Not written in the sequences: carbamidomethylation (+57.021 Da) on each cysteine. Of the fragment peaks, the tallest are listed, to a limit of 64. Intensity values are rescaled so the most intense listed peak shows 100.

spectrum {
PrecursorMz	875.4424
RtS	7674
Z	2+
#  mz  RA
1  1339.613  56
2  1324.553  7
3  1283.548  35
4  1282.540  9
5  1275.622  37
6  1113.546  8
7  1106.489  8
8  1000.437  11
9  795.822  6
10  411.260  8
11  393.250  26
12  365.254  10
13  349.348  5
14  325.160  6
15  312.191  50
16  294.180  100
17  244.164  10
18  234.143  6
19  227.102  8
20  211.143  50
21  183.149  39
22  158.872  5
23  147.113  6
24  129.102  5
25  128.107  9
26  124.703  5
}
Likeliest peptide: (+26.02)-ALTVPELTQQM(+15.99)FDSK (prob. 0.85)
Calculated mass: 1748.8655 Da
Precursor mass error: +2.7 ppm
Observed mass: 1748.870 Da
Order not shown by the fragments: A1-L2, P5-L7, T8-D13
Peak annotations:
y1-H2O	129.102
y1	147.113
a2	183.149
b2	211.143
internal PE	227.102
y2	234.143
b3-H2O	294.180
b3	312.191
b4-H2O	393.250
b4	411.260
y8	1000.437
y11-CH4SO	1275.622
y11	1339.613

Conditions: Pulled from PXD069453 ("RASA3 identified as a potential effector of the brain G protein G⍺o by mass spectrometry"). The sample comes from Mus musculus. The study asks whether activated Gαo directly binds effector proteins in the brain. Gαo complexes were immunopurified from mouse brain lysates pretreated with GDP or GTPγS, with control IgG immunoprecipitations as negative controls, in triplicate, and analysed by LC-MS/MS to find proteins enriched with active Gαo. Sample details: material: whole brain lysate immunoprecipitate; treatment: anti-Gαo IP, GTPγS; dose: 100 µM nucleotide; extract: gel plug in-gel tryptic digest. Enzyme used for proteolysis: trypsin. Peptides were fragmented with HCD and the spectra were recorded on Q Exactive Plus.